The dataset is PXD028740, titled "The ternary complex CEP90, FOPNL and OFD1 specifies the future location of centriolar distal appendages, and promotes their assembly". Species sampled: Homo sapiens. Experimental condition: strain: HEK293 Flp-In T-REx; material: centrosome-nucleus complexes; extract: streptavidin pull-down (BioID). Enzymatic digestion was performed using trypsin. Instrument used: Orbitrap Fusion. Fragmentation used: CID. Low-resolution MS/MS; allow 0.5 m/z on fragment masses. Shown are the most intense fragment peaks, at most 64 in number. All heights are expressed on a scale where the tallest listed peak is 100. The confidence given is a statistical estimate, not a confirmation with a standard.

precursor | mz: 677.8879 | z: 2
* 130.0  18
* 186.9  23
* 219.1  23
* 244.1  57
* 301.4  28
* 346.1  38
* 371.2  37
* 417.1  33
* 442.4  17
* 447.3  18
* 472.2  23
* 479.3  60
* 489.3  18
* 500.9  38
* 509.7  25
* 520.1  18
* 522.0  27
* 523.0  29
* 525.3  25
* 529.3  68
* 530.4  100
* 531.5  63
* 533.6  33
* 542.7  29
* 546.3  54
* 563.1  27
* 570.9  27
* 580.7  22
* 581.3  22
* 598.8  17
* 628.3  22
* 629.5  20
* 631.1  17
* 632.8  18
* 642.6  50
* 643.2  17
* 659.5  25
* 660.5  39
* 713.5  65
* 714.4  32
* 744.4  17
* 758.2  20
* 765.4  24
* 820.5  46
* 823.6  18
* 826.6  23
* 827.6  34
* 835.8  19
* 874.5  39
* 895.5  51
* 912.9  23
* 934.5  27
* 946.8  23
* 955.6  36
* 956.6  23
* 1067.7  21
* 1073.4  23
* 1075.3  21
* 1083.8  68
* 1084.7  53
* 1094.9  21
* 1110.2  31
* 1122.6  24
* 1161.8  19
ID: ATVKELASLHGTK
Posterior probability: 98%
PTMs: none
Chemical formula: C59H103N17O19
Share of listed intensity explained: 26%
Bonds covered: 5 of 12
Taxon: Homo sapiens
Identified fragments:
244.1: a3
442.4: y4
529.3: b5
542.7: y10++
642.6: y6 or b6
713.5: y7
714.4: y7 13C
826.6: y8
955.6: y9
956.6: y9 13C
1083.8: y10
1084.7: y10 13C